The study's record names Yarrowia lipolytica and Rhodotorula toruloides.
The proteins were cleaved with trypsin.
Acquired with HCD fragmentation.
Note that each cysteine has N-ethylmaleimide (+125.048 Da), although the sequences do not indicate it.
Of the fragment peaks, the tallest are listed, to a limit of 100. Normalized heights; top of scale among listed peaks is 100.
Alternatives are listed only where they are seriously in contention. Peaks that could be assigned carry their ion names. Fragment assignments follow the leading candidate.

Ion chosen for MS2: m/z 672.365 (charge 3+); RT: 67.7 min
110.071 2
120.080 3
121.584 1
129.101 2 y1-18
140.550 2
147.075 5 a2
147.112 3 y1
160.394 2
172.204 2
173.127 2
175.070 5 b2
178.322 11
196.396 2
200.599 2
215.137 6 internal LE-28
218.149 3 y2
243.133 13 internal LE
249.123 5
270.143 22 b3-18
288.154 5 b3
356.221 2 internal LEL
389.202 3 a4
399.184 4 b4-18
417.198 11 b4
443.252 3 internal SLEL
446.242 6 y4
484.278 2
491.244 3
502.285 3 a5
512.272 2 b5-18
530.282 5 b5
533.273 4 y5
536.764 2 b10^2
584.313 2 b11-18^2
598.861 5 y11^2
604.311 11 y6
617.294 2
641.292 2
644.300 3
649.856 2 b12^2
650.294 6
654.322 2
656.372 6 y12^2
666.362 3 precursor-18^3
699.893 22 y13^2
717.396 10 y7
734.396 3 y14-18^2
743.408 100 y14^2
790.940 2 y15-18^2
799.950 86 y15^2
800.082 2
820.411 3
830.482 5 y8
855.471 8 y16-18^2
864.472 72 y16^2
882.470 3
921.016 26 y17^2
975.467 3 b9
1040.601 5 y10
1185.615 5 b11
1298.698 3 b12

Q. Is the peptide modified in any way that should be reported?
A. Modifications to report: none.

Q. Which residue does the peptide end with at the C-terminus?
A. K (lysine).

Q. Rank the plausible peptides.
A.
1. SSLELSSDRPIILASPMAK: 99%

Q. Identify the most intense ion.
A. The peak at m/z 743.408 is the ion y14^2, which here means the last 14 residues (SSDRPIILASPMAK), charge 2+.

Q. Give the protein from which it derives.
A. Acetyltransferase component of pyruvate dehydrogenase complex (RHTO0S_08e01816g, A0A061B0V2, Rhodotorula toruloides), residues 261 to 279 (shared; other genes: 2).

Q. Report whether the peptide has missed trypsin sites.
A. No, none.